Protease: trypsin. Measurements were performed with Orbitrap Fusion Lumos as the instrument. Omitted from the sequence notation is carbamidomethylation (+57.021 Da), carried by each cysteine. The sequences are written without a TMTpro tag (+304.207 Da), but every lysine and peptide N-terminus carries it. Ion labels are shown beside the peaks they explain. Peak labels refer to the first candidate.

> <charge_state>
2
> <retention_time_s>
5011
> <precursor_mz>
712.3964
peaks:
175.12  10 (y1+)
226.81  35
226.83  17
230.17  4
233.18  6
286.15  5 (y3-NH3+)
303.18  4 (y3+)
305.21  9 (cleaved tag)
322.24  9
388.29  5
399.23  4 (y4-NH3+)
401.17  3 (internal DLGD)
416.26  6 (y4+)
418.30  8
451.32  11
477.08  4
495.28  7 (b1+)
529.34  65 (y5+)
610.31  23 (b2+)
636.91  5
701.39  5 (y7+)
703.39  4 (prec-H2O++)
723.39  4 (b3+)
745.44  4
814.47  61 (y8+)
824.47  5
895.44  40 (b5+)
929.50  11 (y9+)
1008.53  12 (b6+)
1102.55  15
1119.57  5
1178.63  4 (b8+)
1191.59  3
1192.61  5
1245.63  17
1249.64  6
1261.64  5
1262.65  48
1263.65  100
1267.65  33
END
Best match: W[Trp->Kynurenin]DLGDIIGAR (0.90)
Modifications: oxidation to kynurenine on W1 | Monoisotopic mass: 1422.7792 Da | Explained intensity: 44% | Bonds covered: 8 of 9 | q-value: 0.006 | Precursor neutral mass: 1422.778 Da